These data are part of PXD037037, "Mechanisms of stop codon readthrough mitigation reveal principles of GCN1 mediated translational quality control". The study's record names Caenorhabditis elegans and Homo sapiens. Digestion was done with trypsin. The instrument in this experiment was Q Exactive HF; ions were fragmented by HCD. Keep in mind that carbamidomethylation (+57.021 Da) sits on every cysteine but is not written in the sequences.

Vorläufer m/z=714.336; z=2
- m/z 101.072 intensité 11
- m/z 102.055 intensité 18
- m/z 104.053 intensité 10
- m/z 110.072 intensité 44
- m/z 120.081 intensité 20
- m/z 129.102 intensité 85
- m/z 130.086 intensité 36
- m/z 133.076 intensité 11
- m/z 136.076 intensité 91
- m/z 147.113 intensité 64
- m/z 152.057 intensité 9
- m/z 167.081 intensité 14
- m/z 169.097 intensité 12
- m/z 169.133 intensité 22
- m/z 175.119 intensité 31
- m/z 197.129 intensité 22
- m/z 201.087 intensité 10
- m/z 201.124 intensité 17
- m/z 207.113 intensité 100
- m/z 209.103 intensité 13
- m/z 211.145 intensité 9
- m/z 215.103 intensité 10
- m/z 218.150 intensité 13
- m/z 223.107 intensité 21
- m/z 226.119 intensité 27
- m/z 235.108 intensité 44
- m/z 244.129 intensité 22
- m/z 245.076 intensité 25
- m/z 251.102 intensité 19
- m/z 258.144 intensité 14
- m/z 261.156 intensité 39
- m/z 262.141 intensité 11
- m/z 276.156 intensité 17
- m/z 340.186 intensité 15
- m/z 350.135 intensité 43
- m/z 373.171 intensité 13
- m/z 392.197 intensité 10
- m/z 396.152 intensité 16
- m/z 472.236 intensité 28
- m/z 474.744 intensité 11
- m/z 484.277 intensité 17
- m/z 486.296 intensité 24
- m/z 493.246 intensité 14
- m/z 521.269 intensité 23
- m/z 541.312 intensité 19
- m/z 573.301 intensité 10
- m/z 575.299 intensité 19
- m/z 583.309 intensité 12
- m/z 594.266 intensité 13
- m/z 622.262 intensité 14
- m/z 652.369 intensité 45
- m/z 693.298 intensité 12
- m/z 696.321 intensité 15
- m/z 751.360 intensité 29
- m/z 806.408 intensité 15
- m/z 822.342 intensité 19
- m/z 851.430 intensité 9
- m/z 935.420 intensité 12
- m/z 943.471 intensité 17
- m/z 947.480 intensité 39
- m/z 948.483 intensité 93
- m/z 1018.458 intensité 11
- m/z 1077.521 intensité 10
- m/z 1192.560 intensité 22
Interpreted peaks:
136.076  immonium Y
129.102  y1-H2O
147.113  y1
110.072  immonium H
261.156  y2
130.086  y1-NH3
472.236  y8++
244.129  y2-NH3
223.107  a2
251.102  b2
822.342  b7
102.055  immonium E
943.471  y8
396.152  b3-H2O
806.408  y7
493.246  y4
622.262  b5
594.266  a5
693.298  b6
935.420  b8
1018.458  b9-H2O
104.053  immonium M
392.197  y3
ID: YSYAHAEITMNK (confidence 99%)
Molecular formula: C63H94N16O20S
Monoisotopic mass: 1426.6551 Da
Backbone bonds with an ion: 9 of 11
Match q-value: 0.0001
Organism: Caenorhabditis elegans